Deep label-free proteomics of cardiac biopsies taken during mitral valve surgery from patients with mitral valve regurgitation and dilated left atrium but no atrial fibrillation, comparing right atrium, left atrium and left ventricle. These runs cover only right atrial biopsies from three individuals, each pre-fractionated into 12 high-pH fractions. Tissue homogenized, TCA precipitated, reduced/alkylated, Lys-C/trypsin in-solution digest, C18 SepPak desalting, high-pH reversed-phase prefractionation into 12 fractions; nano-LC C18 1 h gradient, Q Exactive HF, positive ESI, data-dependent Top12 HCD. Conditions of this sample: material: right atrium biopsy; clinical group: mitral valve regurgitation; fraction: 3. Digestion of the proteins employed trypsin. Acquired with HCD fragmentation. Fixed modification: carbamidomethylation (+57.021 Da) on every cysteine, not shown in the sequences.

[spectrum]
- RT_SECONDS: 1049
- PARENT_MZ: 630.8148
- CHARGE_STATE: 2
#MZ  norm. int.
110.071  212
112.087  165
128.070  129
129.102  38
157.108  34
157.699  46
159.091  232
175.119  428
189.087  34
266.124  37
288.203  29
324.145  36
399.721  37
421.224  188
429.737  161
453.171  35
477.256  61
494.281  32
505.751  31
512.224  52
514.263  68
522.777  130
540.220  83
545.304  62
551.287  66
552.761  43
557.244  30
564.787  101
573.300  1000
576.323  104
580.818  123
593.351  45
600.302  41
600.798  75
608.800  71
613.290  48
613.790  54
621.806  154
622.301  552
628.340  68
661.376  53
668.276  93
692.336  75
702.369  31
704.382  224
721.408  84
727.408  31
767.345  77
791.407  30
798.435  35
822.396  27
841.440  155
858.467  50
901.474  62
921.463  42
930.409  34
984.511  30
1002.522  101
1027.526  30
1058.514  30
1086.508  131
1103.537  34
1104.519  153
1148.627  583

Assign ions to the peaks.
175.119 (y1) | 494.281 (y3) | 593.351 (y4) | 721.408 (y5) | 858.467 (y6) | 429.737 (y6(2+)) | 522.777 (y7(2+)) | 573.300 (y8(2+)) | 540.220 (b4) | 668.276 (b5) | 767.345 (b6) | 930.409 (b7) | 1086.508 (b8) | 157.108 (y1-H2O) | 477.256 (y3-NH3) | 576.323 (y4-NH3) | 704.382 (y5-NH3) | 841.440 (y6-NH3) | 421.224 (y6-NH3(2+)) | 1027.526 (y7-NH3) | 514.263 (y7-NH3(2+)) | 564.787 (y8-NH3(2+)) | 189.087 (a2) | 512.224 (a4) | 1058.514 (a8) | 621.806 (precursor-H2O(2+)) | 622.301 (precursor-NH3(2+)) | 266.124 (int HQ) | 324.145 (int WH) | 110.071 (immonium H) | 112.087 (immonium R-NH3) | 159.091 (immonium W)

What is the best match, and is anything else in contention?
DTWHQVYRR
Match confidence: 99%
Alternative assignments: none in contention